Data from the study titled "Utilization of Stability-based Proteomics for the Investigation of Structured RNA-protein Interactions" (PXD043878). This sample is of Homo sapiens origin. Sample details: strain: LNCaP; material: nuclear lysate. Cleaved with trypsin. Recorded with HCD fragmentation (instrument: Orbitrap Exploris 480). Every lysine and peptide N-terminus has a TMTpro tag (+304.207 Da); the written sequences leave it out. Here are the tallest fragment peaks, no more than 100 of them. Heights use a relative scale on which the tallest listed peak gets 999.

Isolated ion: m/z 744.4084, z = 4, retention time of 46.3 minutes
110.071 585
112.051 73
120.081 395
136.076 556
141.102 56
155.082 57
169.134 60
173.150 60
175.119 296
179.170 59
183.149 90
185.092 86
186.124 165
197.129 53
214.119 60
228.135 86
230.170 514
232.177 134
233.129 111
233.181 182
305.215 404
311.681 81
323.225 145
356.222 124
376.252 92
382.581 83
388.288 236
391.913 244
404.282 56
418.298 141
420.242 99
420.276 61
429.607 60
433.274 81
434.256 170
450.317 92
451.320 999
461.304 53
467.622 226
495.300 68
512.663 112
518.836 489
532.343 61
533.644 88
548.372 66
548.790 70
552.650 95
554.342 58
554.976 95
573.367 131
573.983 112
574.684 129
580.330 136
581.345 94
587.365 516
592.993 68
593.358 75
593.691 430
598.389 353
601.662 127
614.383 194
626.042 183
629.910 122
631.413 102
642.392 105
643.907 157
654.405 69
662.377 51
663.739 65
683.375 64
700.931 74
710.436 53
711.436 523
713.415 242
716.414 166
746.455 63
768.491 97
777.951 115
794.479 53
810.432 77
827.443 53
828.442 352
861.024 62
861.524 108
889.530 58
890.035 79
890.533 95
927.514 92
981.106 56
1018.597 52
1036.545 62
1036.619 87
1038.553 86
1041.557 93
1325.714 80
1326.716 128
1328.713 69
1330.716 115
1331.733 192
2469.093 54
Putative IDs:
1. EIGKHINM[Oxidation]DGTINVDDFK | 99%
Modified residues: oxidation on M8; Elemental formula: C112[13C]21H215N27[15N]6O40S; Precursor error: -0.2 ppm; Share of listed intensity explained: 39%; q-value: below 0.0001; From protein: U5 small nuclear ribonucleoprotein 200 kDa helicase (SNRNP200, O75643); Taxon: Homo sapiens; Order taken from the database: I2-K4, M8-D9, T11-I12
Labelled peaks:
110.071  Imm-H
120.081  Imm-F
305.215  intact tag
391.913  b5 3+
429.607  b6 3+
434.256  b1
451.320  y1
467.622  b7 3+
518.836  b4 2+
554.976  b9 3+
573.983  b10 3+
587.365  b5 2+
598.389  y2
643.907  b6 2+
683.375  b13 3+
700.931  b7 2+
713.415  y3
810.432  y4-H2O
828.442  y4
927.514  y5
1041.557  y6